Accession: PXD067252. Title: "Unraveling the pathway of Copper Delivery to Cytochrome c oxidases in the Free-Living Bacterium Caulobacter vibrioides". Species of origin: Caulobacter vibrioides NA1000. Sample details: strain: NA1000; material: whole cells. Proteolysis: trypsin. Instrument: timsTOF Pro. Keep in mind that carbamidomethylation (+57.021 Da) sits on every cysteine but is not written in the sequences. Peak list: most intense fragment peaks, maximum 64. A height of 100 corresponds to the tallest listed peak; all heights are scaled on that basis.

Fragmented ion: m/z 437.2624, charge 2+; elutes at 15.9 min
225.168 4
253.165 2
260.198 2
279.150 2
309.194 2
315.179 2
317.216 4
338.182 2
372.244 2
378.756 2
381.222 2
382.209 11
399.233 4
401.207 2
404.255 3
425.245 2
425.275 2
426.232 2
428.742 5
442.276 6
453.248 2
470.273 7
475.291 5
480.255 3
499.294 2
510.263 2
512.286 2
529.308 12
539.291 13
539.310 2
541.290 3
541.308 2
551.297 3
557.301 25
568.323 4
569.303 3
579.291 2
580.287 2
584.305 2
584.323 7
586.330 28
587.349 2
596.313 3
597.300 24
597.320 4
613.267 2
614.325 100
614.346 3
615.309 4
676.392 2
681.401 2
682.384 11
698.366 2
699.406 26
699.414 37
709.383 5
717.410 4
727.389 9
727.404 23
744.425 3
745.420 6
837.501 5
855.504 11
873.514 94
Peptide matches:
- RLEASGLK (confident)
PTMs: none
Chemical formula: C37H68N12O12
Explained intensity: 77%
Cleavages seen: 6 of 7
Matched peaks:
- 614.325: b6
- 873.514: parent
- 699.414: a7
- 586.330: y6-H2O
- 699.406: y7-H2O
- 557.301: b5
- 597.300: b6-NH3
- 727.404: b7
- 539.291: b5-H2O
- 529.308: a5
- 382.209: b3-NH3
- 470.273: b4
- 442.276: a4
- 428.742: parent-NH3++
- 475.291: y5
- 399.233: b3
- 717.410: y7
- 317.216: y3
- 596.313: b6-H2O
- 404.255: y4
- 453.248: b4-NH3
- 253.165: b2-NH3
- 260.198: y2
- 381.222: b3-H2O